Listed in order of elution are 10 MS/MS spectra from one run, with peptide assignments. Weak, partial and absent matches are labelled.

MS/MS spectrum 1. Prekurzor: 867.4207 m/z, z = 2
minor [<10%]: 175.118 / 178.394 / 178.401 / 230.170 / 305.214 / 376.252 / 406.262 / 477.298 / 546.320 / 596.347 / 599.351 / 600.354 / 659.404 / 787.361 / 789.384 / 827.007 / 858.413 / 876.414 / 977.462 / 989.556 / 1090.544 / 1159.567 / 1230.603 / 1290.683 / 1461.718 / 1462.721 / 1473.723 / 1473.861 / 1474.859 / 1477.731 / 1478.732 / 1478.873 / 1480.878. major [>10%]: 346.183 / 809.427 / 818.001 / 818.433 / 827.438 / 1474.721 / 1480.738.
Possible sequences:
1. [+304.2071]-TAS[+79.9663]LTSAASVDGNR (0.99)
Source protein: Protein NDRG2 (NDRG2, Q9UN36)
Labelled peaks:
818.433,parent-H3PO4 2+
346.183,y3
1290.683,b11-H3PO4
1090.544,y11
175.118,y1
1230.603,y13-H3PO4
406.262,b1
977.462,y10
1159.567,y12-H3PO4
546.320,b3-H3PO4
876.414,y9
659.404,b4-H3PO4
789.384,y8
305.214,intact tag
477.298,b2
989.556,b8-H3PO4

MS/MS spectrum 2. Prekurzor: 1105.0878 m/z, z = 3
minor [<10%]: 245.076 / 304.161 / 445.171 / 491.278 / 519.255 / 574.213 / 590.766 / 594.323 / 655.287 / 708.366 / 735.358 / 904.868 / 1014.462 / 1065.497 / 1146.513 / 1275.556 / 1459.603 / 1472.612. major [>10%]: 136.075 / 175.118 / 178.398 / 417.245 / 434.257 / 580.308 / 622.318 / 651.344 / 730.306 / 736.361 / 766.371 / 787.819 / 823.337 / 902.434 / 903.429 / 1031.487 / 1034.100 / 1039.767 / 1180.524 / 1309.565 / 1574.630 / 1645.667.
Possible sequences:
1. [+304.2071]-EGMNPS[+79.9663]YDEYADS[+79.9663]DEDQHDAYLER (0.99)
Source protein: FACT complex subunit SSRP1 (SSRP1, Q08945)
Labelled peaks:
736.361,b4
651.344,y5
766.371,y6
903.429,y7
622.318,b3
1574.630,y13-H3PO4
1645.667,y14-H3PO4
1031.487,y8
580.308,y4
175.118,y1
417.245,y3
787.819,y13-H3PO4 2+
1180.524,b8-H3PO4
823.337,y14-H3PO4 2+
902.434,b6-H3PO4
434.257,b1
136.075,imm(Y)
1309.565,b9-H3PO4
730.306,y12-H3PO4 2+
1146.513,y9
708.366,a4
304.161,y2
1065.497,b7-H3PO4
1275.556,y10
1459.603,y12-H3PO4
904.868,y15-H3PO4 2+
594.323,a3
491.278,b2
1014.462,y8-NH3
245.076,int(DE)

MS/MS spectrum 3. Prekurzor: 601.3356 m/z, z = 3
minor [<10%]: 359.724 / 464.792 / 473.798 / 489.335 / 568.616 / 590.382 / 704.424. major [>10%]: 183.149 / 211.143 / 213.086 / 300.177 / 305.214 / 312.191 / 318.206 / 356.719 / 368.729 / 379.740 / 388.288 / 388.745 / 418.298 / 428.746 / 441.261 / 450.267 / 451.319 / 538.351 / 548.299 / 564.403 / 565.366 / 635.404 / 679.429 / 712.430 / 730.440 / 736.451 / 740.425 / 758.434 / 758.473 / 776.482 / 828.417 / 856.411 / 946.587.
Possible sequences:
1. [+304.2071]-SSS[+79.9663]PIPLTPSK[+304.2071] (0.80)
2. [+304.2071]-SS[+79.9663]SPIPLTPSK[+304.2071] (0.15)
Source protein: MSL complex subunit 3 (MSL3, Q8N5Y2)
Labelled peaks under the best match:
635.404,y3
451.319,y1
856.411,b5
211.143,int(PI)
312.191,int(PLT)
548.299,b3-H3PO4
183.149,int(PI-CO)
828.417,a5
318.206,y3 2+
736.451,y4
538.351,y2
758.434,b5-H3PO4
305.214,intact tag
368.729,y4 2+
946.587,y6
464.792,y6-H2O 2+
473.798,y6 2+
359.724,y4-H2O 2+

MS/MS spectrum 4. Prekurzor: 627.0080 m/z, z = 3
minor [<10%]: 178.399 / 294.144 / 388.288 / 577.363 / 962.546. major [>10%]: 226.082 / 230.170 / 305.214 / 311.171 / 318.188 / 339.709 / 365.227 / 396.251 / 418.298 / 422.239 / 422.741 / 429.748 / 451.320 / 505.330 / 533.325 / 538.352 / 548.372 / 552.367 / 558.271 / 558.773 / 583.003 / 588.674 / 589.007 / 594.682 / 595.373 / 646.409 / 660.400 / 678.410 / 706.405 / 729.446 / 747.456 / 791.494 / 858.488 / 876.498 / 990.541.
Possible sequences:
1. [+304.2071]-LDLTENLT[+79.9663]GSK[+304.2071] (0.99)
Source protein: Proliferation marker protein Ki-67 (MKI67, P46013)
Labelled peaks:
451.320,y1
678.410,y4-H3PO4
646.409,b3
595.373,y3
990.541,b6
533.325,b2
876.498,b5
747.456,b4
538.352,y2
729.446,b4-H2O
339.709,y4-H3PO4 2+
418.298,b1
305.214,intact tag
791.494,y5-H3PO4
396.251,y5-H3PO4 2+
558.271,y7-NH3 2+
505.330,a2
858.488,b5-H2O
577.363,y3-H2O
962.546,a6

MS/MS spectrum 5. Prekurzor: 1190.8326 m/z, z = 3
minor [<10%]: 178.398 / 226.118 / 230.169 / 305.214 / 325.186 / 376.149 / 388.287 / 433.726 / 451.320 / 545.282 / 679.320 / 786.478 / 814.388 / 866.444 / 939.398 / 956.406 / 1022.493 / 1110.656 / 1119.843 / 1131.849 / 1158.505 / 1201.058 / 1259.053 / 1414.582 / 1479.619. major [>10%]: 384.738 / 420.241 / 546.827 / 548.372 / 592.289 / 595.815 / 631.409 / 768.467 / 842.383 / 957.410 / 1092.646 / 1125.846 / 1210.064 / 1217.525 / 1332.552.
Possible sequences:
1. [+304.2071]-DGDSYDPYDFS[+79.9663]DTEEEMPQVHT[+79.9663]PK[+304.2071] (0.65)
2. [+304.2071]-DGDSYDPYDFSDT[+79.9663]EEEMPQVHT[+79.9663]PK[+304.2071] (0.35)
Source protein: DNA replication licensing factor MCM3 (MCM3, P25205)
Labelled peaks under the best match:
957.410,b6
548.372,y2
592.289,b3
631.409,y3-H3PO4
1092.646,y7-H3PO4
1332.552,b9
768.467,y4-H3PO4
546.827,y7-H3PO4 2+
420.241,b1
1217.525,b8
384.738,y4-H3PO4 2+
842.383,b5
595.815,y7 2+
226.118,int(PQ)
451.320,y1
679.320,b4
376.149,int(YDP)
325.186,int(PQV)
939.398,b6-H2O
433.726,y4 2+
305.214,intact tag
866.444,y4
814.388,a5
1479.619,b10

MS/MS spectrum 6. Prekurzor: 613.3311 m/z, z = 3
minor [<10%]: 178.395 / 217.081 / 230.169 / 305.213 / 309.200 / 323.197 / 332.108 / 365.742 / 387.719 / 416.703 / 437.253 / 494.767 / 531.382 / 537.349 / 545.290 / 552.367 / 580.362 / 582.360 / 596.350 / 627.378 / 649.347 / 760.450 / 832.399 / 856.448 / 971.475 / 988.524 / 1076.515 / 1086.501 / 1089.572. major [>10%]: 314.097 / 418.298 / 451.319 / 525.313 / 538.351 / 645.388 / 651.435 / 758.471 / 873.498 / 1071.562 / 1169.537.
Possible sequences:
1. [+304.2071]-IGS[+79.9663]TIDDTISK[+304.2071] (0.65)
2. [+304.2071]-IGST[+79.9663]IDDTISK[+304.2071] (0.30)
Source protein: Clathrin interactor 1 (CLINT1, Q14677)
Labelled peaks under the best match:
538.351,y2
451.319,y1
645.388,b4-H3PO4
418.298,b1
758.471,b5-H3PO4
651.435,y3
1169.537,b8-H2O
314.097,int(DDT-H2O)
873.498,b6-H3PO4
856.448,b5
988.524,b7-H3PO4
332.108,int(DDT)
305.213,intact tag
1089.572,b8-H3PO4
217.081,int(DT)
971.475,b6
1086.501,b7

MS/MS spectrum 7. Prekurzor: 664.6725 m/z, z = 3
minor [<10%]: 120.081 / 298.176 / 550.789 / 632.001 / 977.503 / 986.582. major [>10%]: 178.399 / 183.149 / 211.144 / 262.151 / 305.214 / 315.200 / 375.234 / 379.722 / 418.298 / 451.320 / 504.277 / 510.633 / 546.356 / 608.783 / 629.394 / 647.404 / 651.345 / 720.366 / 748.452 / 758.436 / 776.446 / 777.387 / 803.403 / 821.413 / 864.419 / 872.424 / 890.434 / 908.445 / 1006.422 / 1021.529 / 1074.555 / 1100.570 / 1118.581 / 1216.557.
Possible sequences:
1. [+304.2071]-LQTEPLSTS[+79.9663]FEISR (0.98)
Source protein: Kinesin-like protein KIF20B (KIF20B, Q96Q89)
Labelled peaks:
776.446,b4
1118.581,y10-H3PO4
908.445,y8-H3PO4
546.356,b2
418.298,b1
647.404,b3
183.149,int(PL-CO)
629.394,b3-H2O
821.413,y7-H3PO4
651.345,y5
1006.422,y8
720.366,y6-H3PO4
1021.529,y9-H3PO4
748.452,a4
262.151,y2
1216.557,y10
758.436,b4-H2O
211.144,int(PL)
375.234,y3
305.214,intact tag
608.783,y10 2+
504.277,y4
298.176,int(PLS)
120.081,imm(F)
986.582,b6

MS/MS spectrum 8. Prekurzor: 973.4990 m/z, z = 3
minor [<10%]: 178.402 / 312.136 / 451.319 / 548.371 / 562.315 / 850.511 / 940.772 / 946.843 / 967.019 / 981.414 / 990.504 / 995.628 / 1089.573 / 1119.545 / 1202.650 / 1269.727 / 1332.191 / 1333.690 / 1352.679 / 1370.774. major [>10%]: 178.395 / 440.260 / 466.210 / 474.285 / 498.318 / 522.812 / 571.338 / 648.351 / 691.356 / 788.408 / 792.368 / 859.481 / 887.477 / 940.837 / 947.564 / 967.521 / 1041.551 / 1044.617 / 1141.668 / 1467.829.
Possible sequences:
1. [+304.2071]-AGEEPVPGPMT[+79.9663]PTQPPPPLSLPPAR as its M+1 isotope (0.90)
Labelled peaks:
1141.668,y11
887.477,b6
691.356,b4
571.338,y11 2+
859.481,a6
474.285,y9 2+
440.260,y4
947.564,y9
1044.617,y10
788.408,b5
522.812,y10 2+
1041.551,b8
1467.829,y14
967.521,y19-H3PO4 2+ isotope
1352.679,b11-H3PO4
850.511,y8
562.315,b3
967.019,y19-H3PO4 2+
1370.774,y13
1269.727,y12

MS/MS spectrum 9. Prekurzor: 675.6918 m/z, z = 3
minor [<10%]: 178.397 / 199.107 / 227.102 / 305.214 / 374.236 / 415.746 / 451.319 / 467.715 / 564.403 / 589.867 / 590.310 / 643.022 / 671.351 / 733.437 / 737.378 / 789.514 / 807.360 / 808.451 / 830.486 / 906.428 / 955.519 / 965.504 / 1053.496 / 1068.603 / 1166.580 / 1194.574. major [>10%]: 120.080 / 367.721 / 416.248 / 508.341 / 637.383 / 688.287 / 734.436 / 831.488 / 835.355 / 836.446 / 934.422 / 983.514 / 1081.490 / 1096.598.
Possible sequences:
1. [+304.2071]-S[+79.9663]TDFVFIPPEGK[+304.2071] (0.85)
2. [+304.2071]-ST[+79.9663]DFVFIPPEGK[+304.2071] (0.10)
Source protein: Telomere-associated protein RIF1 (RIF1, Q5UIP0)
Labelled peaks under the best match:
416.248,y5 2+
831.488,y5
367.721,y4 2+
983.514,b6-H3PO4
734.436,y4
934.422,b5
1081.490,b6
120.080,imm(F)
835.355,b4
836.446,b5-H3PO4
508.341,y2
1096.598,b7-H3PO4
637.383,y3
688.287,b3
737.378,b4-H3PO4
590.310,b3-H3PO4
451.319,y1
1194.574,b7
227.102,int(PE)
906.428,a5
1053.496,a6
199.107,int(PE-CO)
305.214,intact tag
1166.580,a7
807.360,a4

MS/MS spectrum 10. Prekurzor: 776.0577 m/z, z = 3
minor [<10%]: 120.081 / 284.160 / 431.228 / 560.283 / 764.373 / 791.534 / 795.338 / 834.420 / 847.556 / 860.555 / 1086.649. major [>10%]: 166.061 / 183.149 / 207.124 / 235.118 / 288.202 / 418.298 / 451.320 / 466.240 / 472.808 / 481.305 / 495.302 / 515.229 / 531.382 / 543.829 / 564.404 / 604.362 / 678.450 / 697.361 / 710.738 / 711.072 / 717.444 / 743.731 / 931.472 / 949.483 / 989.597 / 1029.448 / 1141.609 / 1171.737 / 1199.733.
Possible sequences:
1. [+304.2071]-LLFIS[+79.9663]EPIPHPS[+79.9663]NELR (0.99)
Source protein: Protein DBF4 homolog A (DBF4, Q9UBU7)
Labelled peaks:
697.361,y6-H3PO4
931.472,y8-H3PO4
989.597,b6-H3PO4
235.118,int(PH)
678.450,b3
1199.733,b8-H3PO4
531.382,b2
515.229,y8 2+
466.240,y8-H3PO4 2+
418.298,b1
207.124,int(PH-CO)
1029.448,y8
288.202,y2
1141.609,y10-H3PO4
795.338,y6
791.534,b4
834.420,y7-H3PO4
1086.649,b7-H3PO4
860.555,b5-H3PO4
120.081,imm(F)

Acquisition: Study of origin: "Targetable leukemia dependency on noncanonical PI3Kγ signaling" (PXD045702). This one is from Homo sapiens. The sample: extract: phosphopeptide enrichment (Fe-NTA). The digestion used trypsin. Instrument: Orbitrap Fusion Lumos (fragmentation by HCD).